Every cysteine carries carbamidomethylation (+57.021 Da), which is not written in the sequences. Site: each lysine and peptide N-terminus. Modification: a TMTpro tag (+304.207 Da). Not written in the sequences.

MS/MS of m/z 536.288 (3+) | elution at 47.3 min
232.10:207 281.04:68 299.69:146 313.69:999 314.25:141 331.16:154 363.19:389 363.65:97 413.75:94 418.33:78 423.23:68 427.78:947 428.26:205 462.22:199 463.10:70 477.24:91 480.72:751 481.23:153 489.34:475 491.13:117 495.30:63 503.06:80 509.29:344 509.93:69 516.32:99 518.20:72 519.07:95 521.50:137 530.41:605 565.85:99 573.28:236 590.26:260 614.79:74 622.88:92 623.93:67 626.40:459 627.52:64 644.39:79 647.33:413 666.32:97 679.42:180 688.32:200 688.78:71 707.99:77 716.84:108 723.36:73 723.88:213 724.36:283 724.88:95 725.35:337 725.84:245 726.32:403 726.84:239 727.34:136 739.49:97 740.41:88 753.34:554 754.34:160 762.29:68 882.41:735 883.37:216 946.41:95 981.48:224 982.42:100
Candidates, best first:
1) IAHVEYQTEGR (confidence 99%)
Formula: C64[13C]7H112N18[15N]2O22
Explained intensity: 60%
Protein: Elongation factor Tu (tuf, A0A291QDM5)
Protein positions: 67-77
Taxon: Streptomyces formicae
Specificity: one end was not made by the enzyme
Fragment assignments:
b3^2	313.69
b5^2	427.78
y7	882.41
prec-H2O^3	530.41
y6	753.34
b2	489.34
b3	626.40
b4^2	363.19
b6^2	509.29
b4	725.35
y5	590.26
b7^2 or y5-NH3	573.28
y8	981.48
y7 isotope	883.37
y2	232.10
b9^2	688.32
y4	462.22
b9-H2O^2	679.42
y6 isotope	754.34
y8^2	491.13
b10^2	716.84
y8 isotope	982.42
b1	418.33
b10-H2O^2	707.99
b8-H2O^2	614.79
y4 isotope	463.10
b3 isotope	627.52

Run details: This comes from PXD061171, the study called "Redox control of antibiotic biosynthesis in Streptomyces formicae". Organism of origin: Streptomyces formicae. Recorded for this sample: material: whole-cell biomass; medium: SFM agar; time: 5 days growth. The protease used was trypsin. Setup: Orbitrap Eclipse, CID. Fragments were measured at unit resolution, so match them within 0.5 m/z.